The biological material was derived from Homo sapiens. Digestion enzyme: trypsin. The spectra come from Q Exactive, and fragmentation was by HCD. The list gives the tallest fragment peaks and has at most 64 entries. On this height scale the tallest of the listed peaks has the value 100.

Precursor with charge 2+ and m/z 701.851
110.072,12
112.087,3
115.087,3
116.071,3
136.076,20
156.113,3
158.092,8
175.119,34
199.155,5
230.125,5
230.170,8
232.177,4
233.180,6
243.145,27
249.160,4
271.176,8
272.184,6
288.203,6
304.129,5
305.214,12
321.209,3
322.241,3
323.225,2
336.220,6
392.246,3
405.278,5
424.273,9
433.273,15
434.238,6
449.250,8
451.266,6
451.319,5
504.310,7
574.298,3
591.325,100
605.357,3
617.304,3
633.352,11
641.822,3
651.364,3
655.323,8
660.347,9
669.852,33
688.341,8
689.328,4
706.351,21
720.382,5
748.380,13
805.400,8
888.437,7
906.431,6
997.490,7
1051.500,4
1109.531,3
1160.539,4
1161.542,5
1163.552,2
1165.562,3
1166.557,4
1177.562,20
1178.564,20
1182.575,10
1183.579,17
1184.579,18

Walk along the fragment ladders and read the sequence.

In neutral form, the 2+ precursor at m/z 701.851 has a mass of 1401.687 Da.

Reading from the C-terminal end, the y series starts at water plus a proton (19.018):
y1 175.119: +156.101 = R
y2 288.203: +113.084 = L/I
y3 451.266: +163.063 = Y
y5 655.323: +204.057 = a gap consistent with G + M(+15.99)
How far from the last y ion to MH+? 747.37 = an unassigned stretch

b fragments, read from the N-terminus, starting with one proton (1.007):
b1 433.273: +432.266 = Q with the terminal +304.21
b2 504.310: +71.037 = A
b3 633.352: +129.042 = E
b4 748.380: +115.028 = perhaps D
b5 805.400: +57.020 = G

Across the two ladders, b 805.400 to the complement of y 451.266: 147.04 = M(+15.99)

Putting the steps together: [+304.2071]-QAE[gap 115.028]GM[+15.9949]YLR. This is not a full sequence. Leu and Ile weigh the same, so both are written L.

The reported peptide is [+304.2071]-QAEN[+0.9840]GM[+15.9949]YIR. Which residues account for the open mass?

Gap 115.028 -> N[+0.9840] (115.027)
Calculated mass 1401.688 Da; observed 1401.687 Da.

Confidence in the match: 0.99
Labelled peaks: 112.09 -> imm R-NH3, 136.08 -> imm Y, 158.09 -> y1-NH3, 175.12 -> y1, 271.18 -> y2-NH3, 288.20 -> y2, 305.21 -> tag ion, 405.28 -> a1, 433.27 -> b1, 434.24 -> y3-NH3, 451.27 -> y3, 504.31 -> b2, 591.33 -> y5-CH4SO, 605.36 -> a3, 633.35 -> b3, 655.32 -> y5, 669.85 -> precursor-CH4SO++, 706.35 -> y6-CH4SO, 720.38 -> a4, 748.38 -> b4, 805.40 -> b5, 888.44 -> b6-CH4SO, 906.43 -> y8-CH4SO, 1051.50 -> b7-CH4SO